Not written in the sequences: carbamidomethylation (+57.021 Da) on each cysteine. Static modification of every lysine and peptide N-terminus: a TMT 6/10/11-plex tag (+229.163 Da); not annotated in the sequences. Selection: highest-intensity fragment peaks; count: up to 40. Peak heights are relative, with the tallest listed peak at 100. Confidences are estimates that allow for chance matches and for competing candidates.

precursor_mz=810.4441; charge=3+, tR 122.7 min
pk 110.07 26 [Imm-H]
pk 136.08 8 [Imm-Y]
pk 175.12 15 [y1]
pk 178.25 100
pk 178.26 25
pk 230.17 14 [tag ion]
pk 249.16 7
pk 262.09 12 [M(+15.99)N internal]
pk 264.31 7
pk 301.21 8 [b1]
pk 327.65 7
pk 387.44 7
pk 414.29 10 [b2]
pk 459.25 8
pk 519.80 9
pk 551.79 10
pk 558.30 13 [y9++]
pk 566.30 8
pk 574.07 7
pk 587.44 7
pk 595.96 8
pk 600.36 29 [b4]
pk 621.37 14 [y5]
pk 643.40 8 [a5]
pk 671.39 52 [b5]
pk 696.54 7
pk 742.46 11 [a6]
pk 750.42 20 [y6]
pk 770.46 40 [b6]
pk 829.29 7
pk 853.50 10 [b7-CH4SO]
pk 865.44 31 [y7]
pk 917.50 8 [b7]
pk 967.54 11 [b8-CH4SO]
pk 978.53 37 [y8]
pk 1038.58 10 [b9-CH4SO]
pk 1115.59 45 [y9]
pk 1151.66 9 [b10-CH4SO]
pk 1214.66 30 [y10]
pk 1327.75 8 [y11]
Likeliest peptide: AIGEAVM(+15.99)NALVHLDEVAYIR 99%
Modified residues: oxidation on M7
Chemical formula: C105[13C]4H178N27[15N]O32S
Monoisotopic mass: 2428.2987 Da
Matched intensity: 68%
Backbone bonds with an ion: 14 of 19
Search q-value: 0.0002
Source protein: Transcriptional repressor NrdR (nrdR, B8G0R5)
Stretches of unproven order: G3-E4, N8-A9, V16-I19

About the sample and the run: The sample was taken from Desulfitobacterium hafniense DCB-2. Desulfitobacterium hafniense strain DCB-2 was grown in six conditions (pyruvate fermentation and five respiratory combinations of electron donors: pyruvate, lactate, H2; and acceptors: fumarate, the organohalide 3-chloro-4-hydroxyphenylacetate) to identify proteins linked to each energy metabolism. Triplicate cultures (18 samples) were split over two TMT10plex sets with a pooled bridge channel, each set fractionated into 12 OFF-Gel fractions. Conditions of this sample: strain: DCB-2; material: cells; extract: OFF-Gel peptide fraction; fraction: 02. Digestion: trypsin. Instrument = Orbitrap Fusion Lumos; fragmentation = HCD.